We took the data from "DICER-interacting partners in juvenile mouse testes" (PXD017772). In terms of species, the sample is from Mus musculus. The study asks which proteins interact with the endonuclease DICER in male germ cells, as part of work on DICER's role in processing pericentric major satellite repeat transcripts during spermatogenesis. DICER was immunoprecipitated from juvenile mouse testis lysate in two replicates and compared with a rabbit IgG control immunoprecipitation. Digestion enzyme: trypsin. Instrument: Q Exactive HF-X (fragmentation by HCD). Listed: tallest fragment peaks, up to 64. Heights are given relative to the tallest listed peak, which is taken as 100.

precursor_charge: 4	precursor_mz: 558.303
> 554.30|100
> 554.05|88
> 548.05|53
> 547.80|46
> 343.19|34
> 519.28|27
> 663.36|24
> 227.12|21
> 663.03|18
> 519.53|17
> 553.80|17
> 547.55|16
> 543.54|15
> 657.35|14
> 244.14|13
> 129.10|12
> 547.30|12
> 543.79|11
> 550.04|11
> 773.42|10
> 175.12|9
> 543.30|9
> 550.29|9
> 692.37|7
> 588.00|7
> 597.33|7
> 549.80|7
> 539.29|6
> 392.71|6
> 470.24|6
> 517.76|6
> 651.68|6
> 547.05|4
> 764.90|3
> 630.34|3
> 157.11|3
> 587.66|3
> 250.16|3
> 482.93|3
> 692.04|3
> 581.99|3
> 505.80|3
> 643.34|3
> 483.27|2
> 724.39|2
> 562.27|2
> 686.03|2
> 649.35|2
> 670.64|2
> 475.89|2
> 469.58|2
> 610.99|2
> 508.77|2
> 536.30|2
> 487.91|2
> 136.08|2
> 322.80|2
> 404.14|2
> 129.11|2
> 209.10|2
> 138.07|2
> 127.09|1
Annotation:
157.11: y1-H2O
175.12: y1
227.12: b2-NH3
244.14: b2
250.16: y4(2+)
343.19: y6(2+)
392.71: b7(2+)
470.24: b4
482.93: y13(3+)
519.28: b9(2+)
553.80: p-H2O(4+)
554.05: p-NH3(4+)
554.30: p-NH3(4+) M+1
587.66: y16(3+)
597.33: y11(2+)
663.03: y18(3+)
663.36: y18(3+) M+1
686.03: b19(3+)
764.90: b14-NH3(2+)
773.42: b14(2+)
Best candidate: SRPETGRPRPKGPEGERPAR
ID confidence: 0.90
Could also be: none in contention
Modifications: none; Calculated mass: 2229.1839 Da; Bond coverage: 7 of 19; Precursor neutral mass: 2229.183 Da; Residues whose order the peaks leave open: S1-R2, P3-E4, T5-R7, P8-R9, P10-E14, G15-E16, R17-A19